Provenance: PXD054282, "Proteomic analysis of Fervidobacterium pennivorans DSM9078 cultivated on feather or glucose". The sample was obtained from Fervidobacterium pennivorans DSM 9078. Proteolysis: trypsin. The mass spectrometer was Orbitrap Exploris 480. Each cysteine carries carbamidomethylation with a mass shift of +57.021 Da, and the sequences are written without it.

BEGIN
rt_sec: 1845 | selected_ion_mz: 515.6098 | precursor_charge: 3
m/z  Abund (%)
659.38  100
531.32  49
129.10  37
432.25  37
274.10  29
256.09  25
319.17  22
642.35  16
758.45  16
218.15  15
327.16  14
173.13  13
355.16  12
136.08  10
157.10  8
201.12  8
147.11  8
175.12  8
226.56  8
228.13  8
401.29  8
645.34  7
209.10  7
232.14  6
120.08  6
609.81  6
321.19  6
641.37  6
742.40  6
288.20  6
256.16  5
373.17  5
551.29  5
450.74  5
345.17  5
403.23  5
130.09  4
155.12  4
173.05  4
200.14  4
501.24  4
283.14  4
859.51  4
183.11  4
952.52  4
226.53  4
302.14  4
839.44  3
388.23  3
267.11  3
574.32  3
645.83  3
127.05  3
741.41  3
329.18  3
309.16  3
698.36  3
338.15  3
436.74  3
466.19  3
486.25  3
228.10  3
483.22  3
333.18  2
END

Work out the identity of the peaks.
129.10 → a2
130.09 → y1-NH3
147.11 → y1
157.10 → b2
200.14 → y2-H2O
201.12 → y2-NH3
218.15 → y2
256.16 → b3
333.18 → y3
450.74 → b9++
486.25 → b10++
574.32 → y5
609.81 → y11++
645.34 → y12++
839.44 → y8
952.52 → y9

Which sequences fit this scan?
{"GVVAHEIGHAIQDAK": 0.99}

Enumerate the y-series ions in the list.
y1, y2, y3, y5, y8, y9, y11 and y12.